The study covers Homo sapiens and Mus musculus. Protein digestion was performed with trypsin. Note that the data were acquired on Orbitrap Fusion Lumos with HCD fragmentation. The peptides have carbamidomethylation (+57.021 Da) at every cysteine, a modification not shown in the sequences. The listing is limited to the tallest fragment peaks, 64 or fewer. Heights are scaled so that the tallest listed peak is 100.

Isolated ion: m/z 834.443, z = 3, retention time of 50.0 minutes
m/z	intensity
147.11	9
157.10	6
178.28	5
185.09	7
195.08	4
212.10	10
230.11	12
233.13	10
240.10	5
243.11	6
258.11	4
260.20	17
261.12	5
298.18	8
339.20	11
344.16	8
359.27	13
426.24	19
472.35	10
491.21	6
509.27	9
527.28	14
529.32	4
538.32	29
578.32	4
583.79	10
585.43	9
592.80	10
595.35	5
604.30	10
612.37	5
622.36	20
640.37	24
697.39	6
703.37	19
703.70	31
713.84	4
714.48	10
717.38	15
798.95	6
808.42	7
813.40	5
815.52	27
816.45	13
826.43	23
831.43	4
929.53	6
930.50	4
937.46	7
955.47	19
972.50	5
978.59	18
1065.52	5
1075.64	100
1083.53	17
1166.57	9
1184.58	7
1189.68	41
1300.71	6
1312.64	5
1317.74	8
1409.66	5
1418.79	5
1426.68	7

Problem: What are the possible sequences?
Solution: SPLQTIGEEQTQNPYTELLVLK (85%); alternatively PSLQTIGEEQTQNPYTELLVLK (15%)

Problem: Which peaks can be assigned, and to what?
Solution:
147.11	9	y1
157.10	6	a2
178.28	5	?
185.09	7	b2
195.08	4	?
212.10	10	internal NP
230.11	12	internal QT
233.13	10	internal PY-CO
240.10	5	internal EQ-H2O
243.11	6	internal QN
258.11	4	internal EQ
260.20	17	y2
261.12	5	internal PY
298.18	8	b3
339.20	11	internal PLQ
344.16	8	internal TQN
359.27	13	y3
426.24	19	b4
472.35	10	y4
491.21	6	internal PYTE
509.27	9	b5-H2O
527.28	14	b5
529.32	4	y9-H2O++
538.32	29	y9++
578.32	4	?
583.79	10	?
585.43	9	y5
592.80	10	?
595.35	5	y10++
604.30	10	internal PYTEL
612.37	5	a6
622.36	20	b6-H2O
640.37	24	b6
697.39	6	b7
703.37	19	?
703.70	31	?
713.84	4	?
714.48	10	y6
717.38	15	internal PYTELL
798.95	6	?
808.42	7	b8-H2O
813.40	5	?
815.52	27	y7
816.45	13	?
826.43	23	b8
831.43	4	?
929.53	6	?
930.50	4	?
937.46	7	b9-H2O
955.47	19	b9
972.50	5	?
978.59	18	y8
1065.52	5	b10-H2O
1075.64	100	y9
1083.53	17	b10
1166.57	9	b11-H2O
1184.58	7	b11
1189.68	41	y10
1300.71	6	y11-NH3
1312.64	5	b12
1317.74	8	y11
1409.66	5	b13-NH3
1418.79	5	y12
1426.68	7	b13

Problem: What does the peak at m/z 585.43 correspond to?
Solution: m/z 585.43 is y5: the last 5 residues (LLVLK), charge 1+.

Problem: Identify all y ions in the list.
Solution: y1, y2, y3, y4, y5, y6, y7, y8, y9, y10, y11 and y12.

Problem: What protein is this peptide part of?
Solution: WD repeat-containing protein 41 (WDR41, Q9HAD4, Homo sapiens), residues 19 to 40.

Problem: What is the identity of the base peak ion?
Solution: What appears at m/z 1075.64 is y9, namely the last 9 residues (PYTELLVLK), charge 1+.